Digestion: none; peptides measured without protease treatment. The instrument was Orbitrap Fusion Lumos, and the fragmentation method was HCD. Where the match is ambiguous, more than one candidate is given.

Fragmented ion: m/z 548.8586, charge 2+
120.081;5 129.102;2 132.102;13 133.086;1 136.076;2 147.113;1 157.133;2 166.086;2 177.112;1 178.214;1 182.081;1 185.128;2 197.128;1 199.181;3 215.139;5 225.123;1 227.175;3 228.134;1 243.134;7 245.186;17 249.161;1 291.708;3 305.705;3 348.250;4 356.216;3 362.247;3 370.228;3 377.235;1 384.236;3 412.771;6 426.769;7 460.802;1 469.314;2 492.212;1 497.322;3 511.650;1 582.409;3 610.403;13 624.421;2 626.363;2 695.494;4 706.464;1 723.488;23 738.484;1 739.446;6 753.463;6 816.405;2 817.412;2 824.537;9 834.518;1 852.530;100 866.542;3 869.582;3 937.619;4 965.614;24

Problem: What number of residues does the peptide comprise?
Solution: The peptide is 9 residues long.

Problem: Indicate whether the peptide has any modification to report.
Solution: No, nothing to report.

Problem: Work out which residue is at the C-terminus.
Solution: Leucine or isoleucine, symbol L/I.

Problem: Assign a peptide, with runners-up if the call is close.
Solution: {"VQRILLELL": "99%"}

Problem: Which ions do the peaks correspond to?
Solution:
m/z 132.102: y1
m/z 245.186: y2
m/z 869.582: y7
m/z 228.134: b2
m/z 384.236: b3
m/z 497.322: b4
m/z 249.161: b4(2+)
m/z 610.403: b5
m/z 305.705: b5(2+)
m/z 723.488: b6
m/z 362.247: b6(2+)
m/z 852.530: b7
m/z 426.769: b7(2+)
m/z 965.614: b8
m/z 227.175: y2-H2O
m/z 356.216: y3-H2O
m/z 706.464: b6-NH3
m/z 834.518: b7-H2O
m/z 582.409: a5
m/z 695.494: a6
m/z 824.537: a7
m/z 937.619: a8
m/z 215.139: internal LE-CO
m/z 225.123: internal LE-H2O
m/z 243.134: internal LE

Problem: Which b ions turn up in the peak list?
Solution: b2, b3, b4, b5, b6, b7 and b8.

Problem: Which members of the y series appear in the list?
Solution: y1, y2 and y7.

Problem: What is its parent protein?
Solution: 26S proteasome regulatory subunit 6B (PSMC4, P43686), residues 285 to 293.